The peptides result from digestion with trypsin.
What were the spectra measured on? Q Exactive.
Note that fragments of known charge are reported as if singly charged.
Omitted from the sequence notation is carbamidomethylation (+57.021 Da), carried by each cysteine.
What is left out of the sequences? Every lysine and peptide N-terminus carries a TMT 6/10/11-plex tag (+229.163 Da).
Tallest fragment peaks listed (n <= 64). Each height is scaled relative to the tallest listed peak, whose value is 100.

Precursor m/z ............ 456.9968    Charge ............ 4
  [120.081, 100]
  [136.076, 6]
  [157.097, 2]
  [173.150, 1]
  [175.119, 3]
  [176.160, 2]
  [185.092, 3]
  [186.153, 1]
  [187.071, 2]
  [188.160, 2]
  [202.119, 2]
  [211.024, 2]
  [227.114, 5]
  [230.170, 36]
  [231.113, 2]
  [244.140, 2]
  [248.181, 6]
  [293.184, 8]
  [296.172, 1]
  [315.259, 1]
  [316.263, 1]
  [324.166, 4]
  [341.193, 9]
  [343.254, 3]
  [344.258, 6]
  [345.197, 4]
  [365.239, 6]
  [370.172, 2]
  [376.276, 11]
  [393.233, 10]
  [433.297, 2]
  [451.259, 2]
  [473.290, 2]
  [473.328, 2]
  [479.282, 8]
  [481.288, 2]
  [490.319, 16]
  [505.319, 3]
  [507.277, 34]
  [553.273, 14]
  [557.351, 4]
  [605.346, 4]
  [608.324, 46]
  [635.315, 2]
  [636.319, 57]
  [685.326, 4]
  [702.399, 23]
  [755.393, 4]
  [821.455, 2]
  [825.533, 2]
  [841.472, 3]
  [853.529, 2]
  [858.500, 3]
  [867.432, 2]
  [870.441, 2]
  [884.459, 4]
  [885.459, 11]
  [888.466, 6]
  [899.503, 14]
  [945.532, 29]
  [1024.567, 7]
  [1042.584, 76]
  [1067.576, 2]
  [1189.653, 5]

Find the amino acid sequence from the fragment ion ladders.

A neutral mass of 1823.958 Da follows from the precursor at m/z 456.9968 with charge 4+.

y ladder as read from the C-terminus, with water plus a proton (19.018) as the base:
y1 376.276: +357.258 = K(+229.16)
y2 490.319: +114.043 = N
y3 605.346: +115.027 = D
y4 702.399: +97.053 = P
y5 858.500: +156.101 = R
y6 945.532: +87.032 = S
y7 1042.584: +97.052 = P
y8 1189.653: +147.069 = F
From the last y ion to the intact peptide (MH+): 635.31 = a gap that this step does not resolve

Here is the b series, read from the N-terminus and starting from a proton (1.007):
b1 393.233: +392.226 = Y with the terminal +229.16
b ion 507.277: +114.044 = a mass that would fit N, or G + G
b ion 636.319: +129.042 = E

Together the steps give Y[gap 114.044]EFPSRPDNK, with each open stretch written as its mass.

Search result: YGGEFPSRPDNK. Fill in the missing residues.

GG accounts for the 114.044 gap (calc. 114.043).
Whole peptide: calculated 1823.957 Da, measured 1823.958.

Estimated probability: 0.99
Annotation:
y(1): 376.276
y(2): 490.319
y(3): 605.346
y(4): 702.399
y(5): 858.500
y(6): 945.532
y(7): 1042.584
y(8): 1189.653
b(1): 393.233
b(3): 507.277
b(4): 636.319
y(2)-NH3: 473.290
y(5)-NH3: 841.472
y(7)-H2O: 1024.567
a(1): 365.239
a(3): 479.282
a(4): 608.324
internal-PS-CO: 157.097
internal-PS: 185.092
internal-GE: 187.071
internal-SR: 244.140
internal-PSR: 341.193
internal-PSRPD: 553.273
Imm-F: 120.081
Imm-Y: 136.076
whole tag: 230.170